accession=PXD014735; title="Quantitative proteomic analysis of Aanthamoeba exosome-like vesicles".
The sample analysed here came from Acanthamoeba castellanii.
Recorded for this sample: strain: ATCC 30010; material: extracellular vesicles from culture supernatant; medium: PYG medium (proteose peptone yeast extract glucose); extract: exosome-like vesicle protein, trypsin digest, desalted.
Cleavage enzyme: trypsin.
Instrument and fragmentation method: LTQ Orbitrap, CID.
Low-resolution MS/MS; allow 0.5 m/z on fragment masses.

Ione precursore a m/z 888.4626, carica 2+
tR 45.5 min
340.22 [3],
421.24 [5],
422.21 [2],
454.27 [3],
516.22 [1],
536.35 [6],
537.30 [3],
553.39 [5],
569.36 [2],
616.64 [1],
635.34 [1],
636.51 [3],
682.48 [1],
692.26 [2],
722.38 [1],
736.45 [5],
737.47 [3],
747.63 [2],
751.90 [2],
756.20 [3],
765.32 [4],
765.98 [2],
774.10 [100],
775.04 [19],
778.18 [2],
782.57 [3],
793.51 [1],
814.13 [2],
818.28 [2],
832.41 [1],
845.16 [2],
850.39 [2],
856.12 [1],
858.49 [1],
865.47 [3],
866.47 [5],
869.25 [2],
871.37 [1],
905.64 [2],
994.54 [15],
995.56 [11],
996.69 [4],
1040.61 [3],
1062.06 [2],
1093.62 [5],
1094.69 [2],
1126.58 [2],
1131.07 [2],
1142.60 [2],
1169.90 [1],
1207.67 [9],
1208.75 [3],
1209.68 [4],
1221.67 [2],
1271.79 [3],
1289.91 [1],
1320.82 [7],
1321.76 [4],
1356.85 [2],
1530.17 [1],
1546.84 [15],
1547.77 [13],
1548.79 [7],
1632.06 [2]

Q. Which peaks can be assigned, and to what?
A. y_3 = 421.24, y_3 13C = 422.21, y_4 = 536.35, y_6 = 736.45, b_13++ = 751.90, y_13++ = 774.10, b_7 = 782.57, y_7 = 865.47, y_8 = 994.54, y_8 13C = 995.56, b_9 = 1040.61, y_9 = 1093.62, y_9 13C = 1094.69, y_10 = 1207.67, y_10 13C = 1208.75, y_11 = 1320.82, y_11 13C = 1321.76, y_13 = 1546.84, y_13 13C = 1547.77

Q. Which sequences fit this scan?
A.
#1 TKPELNVEETVDFVR (confidence 0.99)

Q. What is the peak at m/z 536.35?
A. Ion y_4 is the peak at m/z 536.35: the last 4 residues (DFVR), charge 1+.

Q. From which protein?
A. Proteasome subunit beta (ACA1_057790, L8GX50), residues 185 to 199.

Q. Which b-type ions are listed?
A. b7, b9 and b13.